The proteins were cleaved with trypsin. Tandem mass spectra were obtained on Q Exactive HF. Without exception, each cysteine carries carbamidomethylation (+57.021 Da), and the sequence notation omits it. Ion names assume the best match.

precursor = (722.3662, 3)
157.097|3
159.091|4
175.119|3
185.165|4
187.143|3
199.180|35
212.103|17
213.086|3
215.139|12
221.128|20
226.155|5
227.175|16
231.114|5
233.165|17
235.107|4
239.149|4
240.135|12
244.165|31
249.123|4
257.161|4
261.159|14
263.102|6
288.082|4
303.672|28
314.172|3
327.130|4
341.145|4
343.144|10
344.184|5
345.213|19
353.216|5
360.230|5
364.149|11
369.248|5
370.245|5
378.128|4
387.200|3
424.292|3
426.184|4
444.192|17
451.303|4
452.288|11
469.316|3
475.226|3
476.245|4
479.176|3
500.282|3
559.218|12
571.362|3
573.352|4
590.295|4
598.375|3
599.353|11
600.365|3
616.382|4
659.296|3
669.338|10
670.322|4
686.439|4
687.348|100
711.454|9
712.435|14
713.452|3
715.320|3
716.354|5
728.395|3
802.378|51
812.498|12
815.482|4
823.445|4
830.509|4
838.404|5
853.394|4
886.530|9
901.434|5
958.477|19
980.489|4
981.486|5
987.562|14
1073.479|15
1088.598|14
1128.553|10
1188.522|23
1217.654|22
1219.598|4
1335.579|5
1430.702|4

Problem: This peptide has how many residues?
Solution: Its length is 19 residues.

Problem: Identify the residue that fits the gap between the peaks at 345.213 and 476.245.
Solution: Gap of 131.032 observed, consistent with residue mass 131.040 for methionine (M).

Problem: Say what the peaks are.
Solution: y_2 +PK (244.17); y_3 +T (345.21); y_4 +M (476.25); y_5 +N (590.30); y_6 +P (687.35); y_6^2 (344.18); y_7 +D (802.38); y_8 +V (901.43); y_9 +G (958.48); y_10 +D (1073.48); y_11 +D (1188.52); y_12 +F (1335.58); b_2 +QK (257.16); b_3 +L (370.25); b_4 +V (469.32); b_5 +F (616.38); b_7 +LT (830.51); y_6-H2O (669.34); y_6-NH3 (670.32); y_12-H2O^2 (659.30); b_2-H2O (239.15); b_2-NH3 (240.14); b_3-NH3 (353.22); b_4-H2O (451.30); b_4-NH3 (452.29); b_4-H2O^2 (226.16); b_5-H2O (598.38); b_5-NH3 (599.35); b_6-H2O (711.45); b_6-NH3 (712.44); b_7-H2O (812.50); precursor-H2O^3 (716.35); int GV (157.10); int LT-CO (187.14); int PN (212.10); int DP (213.09); int LT (215.14); int TF-CO (221.13); int TF-H2O (231.11); int FL-CO (233.17); int FD-CO (235.11); int TF (249.12); int FL (261.16); int FD (263.10); int DDG (288.08); int DPN (327.13); int PNM (343.14); int LVF (360.23); int TFD (364.15); int FDD (378.13); int PNMT (444.19); int TFDD (479.18)

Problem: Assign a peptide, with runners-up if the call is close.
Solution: {"QKLVFLTFDDGVDPNMTPK": "very strong, 99%"}

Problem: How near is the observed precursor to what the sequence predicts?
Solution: The calculated m/z is 722.3698, so the error is -4.9 ppm.

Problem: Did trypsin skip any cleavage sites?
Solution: Total missed: 1 (after K2).

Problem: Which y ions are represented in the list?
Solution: y2, y3, y4, y5, y6, y7, y8, y9, y10, y11 and y12.